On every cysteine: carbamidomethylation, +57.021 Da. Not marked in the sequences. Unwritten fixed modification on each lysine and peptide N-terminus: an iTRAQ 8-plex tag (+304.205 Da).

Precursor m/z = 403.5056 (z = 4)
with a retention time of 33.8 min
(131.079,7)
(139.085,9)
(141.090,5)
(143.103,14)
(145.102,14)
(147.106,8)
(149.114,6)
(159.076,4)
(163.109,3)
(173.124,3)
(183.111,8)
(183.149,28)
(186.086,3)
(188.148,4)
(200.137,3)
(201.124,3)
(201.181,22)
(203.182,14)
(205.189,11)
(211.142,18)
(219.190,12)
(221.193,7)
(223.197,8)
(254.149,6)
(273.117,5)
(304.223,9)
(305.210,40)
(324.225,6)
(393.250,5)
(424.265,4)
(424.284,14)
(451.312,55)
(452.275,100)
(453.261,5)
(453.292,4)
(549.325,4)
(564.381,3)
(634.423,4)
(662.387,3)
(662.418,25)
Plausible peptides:
1. FPILSANIK (0.95)
Calculated monoisotopic mass: 1610.0017 Da; Precursor error: -5.2 ppm; Bond coverage: 4 of 8; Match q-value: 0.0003; Neutral mass: 1609.993 Da; Order not shown by the fragments: L4-I8
Peak assignments: 273.117 = internal-SAN, 324.225 = internal-PIL, 424.284 = a1, 451.312 = y1, 452.275 = b1, 549.325 = b2, 634.423 = a3, 662.418 = b3

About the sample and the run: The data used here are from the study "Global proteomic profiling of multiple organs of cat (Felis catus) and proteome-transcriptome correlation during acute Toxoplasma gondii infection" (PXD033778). The sample material stems from Felis catus. Digestion enzyme: trypsin. These spectra were measured on TripleTOF 5600.